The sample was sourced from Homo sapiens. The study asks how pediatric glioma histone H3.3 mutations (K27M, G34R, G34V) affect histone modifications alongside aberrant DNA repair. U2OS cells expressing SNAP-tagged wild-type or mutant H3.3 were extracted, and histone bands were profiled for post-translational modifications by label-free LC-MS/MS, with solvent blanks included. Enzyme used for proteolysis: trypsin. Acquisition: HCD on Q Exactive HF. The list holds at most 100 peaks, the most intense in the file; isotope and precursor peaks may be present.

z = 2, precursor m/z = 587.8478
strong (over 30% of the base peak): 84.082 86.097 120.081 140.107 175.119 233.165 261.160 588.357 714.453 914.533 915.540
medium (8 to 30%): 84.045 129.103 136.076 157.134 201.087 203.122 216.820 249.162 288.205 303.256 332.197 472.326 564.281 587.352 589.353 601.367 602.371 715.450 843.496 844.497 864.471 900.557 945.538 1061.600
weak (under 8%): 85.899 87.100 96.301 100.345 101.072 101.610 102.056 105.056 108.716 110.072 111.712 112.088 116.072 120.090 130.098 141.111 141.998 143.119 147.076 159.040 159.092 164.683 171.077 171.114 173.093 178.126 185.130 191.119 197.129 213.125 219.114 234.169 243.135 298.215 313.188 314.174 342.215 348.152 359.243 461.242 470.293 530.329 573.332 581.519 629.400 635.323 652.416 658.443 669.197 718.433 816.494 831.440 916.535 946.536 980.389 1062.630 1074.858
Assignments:
ion	m/z
Imm-E-H2O	84.045
Imm-L/I	86.097
Imm-L/I M+1	87.100
Imm-E	102.056
Imm-R-NH3	112.088
Imm-F	120.081
int(AE-CO)	173.093
y1	175.119
int(FA-CO)	191.119
int(AE)	201.087
int(FA)	219.114
a2	233.165
a2 M+1	234.169
int(EL)	243.135
b2	261.160
int(IK[Propionyl])	298.215
int(AEL)	314.174
b3	332.197
y2-NH3	342.215
y2	359.243
b4	461.242
y3	472.326
y4	601.367
y4 M+1	602.371
y5	714.453
y6	843.496
y6 M+1	844.497
y7	914.533
y7 M+1	915.540
y7 M+2	916.535
y8	1061.600
Top hit: LFAELEIK[Propionyl]R
Posterior probability: 90%
Lower-ranked matches: none close
Modified residues: propionylation on K8
Molecular formula: C55H91N13O15
Calculated mass: 1173.6758 Da
Intensity explained: 54%
Cleavages seen: 8 of 8
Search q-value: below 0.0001
From protein: DnaJ homolog subfamily C member 8 (DNAJC8, O75937)
Location: 169-177
Organism: Homo sapiens
Order not fixed by the main ion series: none